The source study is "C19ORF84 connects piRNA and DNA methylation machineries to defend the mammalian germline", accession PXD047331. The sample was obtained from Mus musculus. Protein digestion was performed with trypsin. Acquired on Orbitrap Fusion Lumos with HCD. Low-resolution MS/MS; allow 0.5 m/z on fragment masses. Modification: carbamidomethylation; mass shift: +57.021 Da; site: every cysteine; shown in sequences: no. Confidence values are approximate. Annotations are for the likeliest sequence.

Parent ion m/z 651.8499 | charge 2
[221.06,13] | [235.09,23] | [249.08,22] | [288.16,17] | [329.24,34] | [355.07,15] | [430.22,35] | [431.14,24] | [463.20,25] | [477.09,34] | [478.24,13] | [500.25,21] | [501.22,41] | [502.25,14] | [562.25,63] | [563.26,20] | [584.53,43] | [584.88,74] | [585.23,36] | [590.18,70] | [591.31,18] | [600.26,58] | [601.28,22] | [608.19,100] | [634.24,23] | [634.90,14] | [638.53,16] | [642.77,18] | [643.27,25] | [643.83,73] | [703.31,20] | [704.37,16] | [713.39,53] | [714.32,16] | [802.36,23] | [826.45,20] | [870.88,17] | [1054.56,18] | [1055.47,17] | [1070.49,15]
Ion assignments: 329.24 [y3 +PGR]; 430.22 [y4 +T]; 501.22 [y5 +A]; 600.26 [y6 +V]; 713.39 [y7 +I]; 826.45 [y8 +I]; 1054.56 [y11 +GGN]; 249.08 [b2 +[-17.0265]-QH]; 477.09 [b5 +GGN]; 590.18 [b6 +I]; 703.31 [b7 +I]; 802.36 [b8 +V]; 288.16 [b3-H2O]; 221.06 [a2]; 642.77 [precursor-H2O++]; 643.83 [precursor-NH3++]; 478.24 [b5 iso1]; 502.25 [y5 iso1]; 591.31 [b6 iso1]; 601.28 [y6 iso1]; 714.32 [y7 iso1]
Rank 1: [-17.0265]-QHGGNIIVATPGR
ID confidence: secure
Mods: cyclisation to pyroglutamate on the N-terminus | Elemental formula: C56H91N19O17 | Calculated mass: 1301.6840 Da | Intensity explained: 52% | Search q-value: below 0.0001 | Source protein: ATP-dependent RNA helicase DDX55 (Ddx55, Q6ZPL9) | Residues: 132-144 | Order not fixed by the main ion series: Q1-H2, G3-N5, P11-R13